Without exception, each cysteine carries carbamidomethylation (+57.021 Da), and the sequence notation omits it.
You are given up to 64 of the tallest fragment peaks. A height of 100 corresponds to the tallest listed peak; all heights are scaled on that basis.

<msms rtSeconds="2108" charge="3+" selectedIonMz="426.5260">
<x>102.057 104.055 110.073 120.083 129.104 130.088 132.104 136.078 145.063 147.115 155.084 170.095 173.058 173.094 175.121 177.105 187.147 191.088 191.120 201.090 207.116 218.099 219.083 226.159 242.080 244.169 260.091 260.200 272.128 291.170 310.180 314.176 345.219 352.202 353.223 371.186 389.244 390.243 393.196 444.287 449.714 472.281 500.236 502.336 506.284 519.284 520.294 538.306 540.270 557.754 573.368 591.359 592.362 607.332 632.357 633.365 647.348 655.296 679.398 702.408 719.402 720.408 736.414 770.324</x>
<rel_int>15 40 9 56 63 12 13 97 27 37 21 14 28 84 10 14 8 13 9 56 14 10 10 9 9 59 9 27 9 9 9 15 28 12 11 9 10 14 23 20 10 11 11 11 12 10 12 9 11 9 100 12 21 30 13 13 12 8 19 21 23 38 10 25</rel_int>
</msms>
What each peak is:
175.12  y1
393.20  y3
540.27  y4
655.30  y5
770.32  y6
449.71  y7 2+
500.24  y8 2+
557.75  y9 2+
104.06  imm M
120.08  imm F
136.08  imm Y
Proposed peptide: YDTKDDFSMR (confidence 99%)
Monoisotopic mass: 1276.5394 Da
Intensity explained: 21%
Bonds covered: 8 of 9
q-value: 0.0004

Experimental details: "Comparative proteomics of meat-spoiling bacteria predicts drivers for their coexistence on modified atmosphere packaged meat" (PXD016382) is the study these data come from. The sample: material: bacterial cells; medium: meat simulation medium; time: exponential growth phase. Cleavage enzyme: trypsin. For these measurements the instrument was Q Exactive HF-X and fragmentation was done by HCD.